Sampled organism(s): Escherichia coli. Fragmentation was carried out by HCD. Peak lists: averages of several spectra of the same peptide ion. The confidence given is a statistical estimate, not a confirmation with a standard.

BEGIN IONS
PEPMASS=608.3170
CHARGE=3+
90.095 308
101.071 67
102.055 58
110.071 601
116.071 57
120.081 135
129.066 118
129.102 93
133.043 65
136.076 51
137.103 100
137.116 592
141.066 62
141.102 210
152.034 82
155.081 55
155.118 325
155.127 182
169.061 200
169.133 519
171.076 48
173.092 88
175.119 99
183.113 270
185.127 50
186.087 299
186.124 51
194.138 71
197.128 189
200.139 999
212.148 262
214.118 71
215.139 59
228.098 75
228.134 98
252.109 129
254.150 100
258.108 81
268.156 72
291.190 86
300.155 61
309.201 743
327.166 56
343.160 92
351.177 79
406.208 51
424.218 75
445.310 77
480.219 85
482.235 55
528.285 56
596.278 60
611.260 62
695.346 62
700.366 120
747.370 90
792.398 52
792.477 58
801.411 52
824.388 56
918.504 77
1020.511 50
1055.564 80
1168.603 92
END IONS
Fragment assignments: 155.127 y1, 792.477 y7, 1168.603 y11, 186.087 b2, 137.116 y1-H2O, 309.201 y5-NH3++, 169.061 b2-NH3, 101.071 Q immonium, 102.055 E immonium
Candidate sequences: {"GQIEGAVSSSDASTEK[+8.0142]LK[+8.0142]": 0.60}